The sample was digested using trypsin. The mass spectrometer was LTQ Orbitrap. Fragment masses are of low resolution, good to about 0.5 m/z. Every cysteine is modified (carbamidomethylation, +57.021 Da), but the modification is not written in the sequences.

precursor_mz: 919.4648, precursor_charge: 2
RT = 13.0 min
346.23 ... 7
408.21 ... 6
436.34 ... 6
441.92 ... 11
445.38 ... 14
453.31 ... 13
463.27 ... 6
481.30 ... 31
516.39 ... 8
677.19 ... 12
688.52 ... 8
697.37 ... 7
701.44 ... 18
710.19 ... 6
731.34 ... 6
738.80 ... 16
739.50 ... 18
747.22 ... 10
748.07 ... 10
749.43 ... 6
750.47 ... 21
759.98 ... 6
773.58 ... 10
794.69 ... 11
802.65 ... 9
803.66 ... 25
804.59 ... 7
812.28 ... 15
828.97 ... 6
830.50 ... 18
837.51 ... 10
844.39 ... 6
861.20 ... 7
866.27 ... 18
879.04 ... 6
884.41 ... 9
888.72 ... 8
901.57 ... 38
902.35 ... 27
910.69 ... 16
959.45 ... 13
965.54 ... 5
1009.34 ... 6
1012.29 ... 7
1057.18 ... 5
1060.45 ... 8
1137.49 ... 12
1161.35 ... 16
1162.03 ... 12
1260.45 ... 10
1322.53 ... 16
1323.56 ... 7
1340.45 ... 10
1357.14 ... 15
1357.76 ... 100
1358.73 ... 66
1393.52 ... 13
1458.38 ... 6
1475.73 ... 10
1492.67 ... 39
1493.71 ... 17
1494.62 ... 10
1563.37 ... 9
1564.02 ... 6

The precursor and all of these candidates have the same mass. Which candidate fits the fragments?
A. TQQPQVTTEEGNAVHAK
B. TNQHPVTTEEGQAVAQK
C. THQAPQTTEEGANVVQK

B = TNQHPVTTEEGQAVAQK.

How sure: 99%
Labelled peaks: 346.23: y3; 445.38: y4; 453.31: a4; 463.27: b4-H2O; 481.30: b4; 516.39: y5; 677.19: b6; 697.37: b13(2+); 701.44: y7; 750.47: a7; 812.28: y15(2+) or y8-H2O; 830.50: y8; 861.20: b8-H2O; 910.69: prec-H2O(2+); 959.45: y9; 1060.45: y10; 1137.49: b10; 1161.35: y11; 1260.45: y12; 1322.53: b12; 1323.56: b12+i; 1357.76: y13; 1358.73: y13+i; 1393.52: b13; 1475.73: b14-NH3; 1492.67: b14; 1493.71: b14+i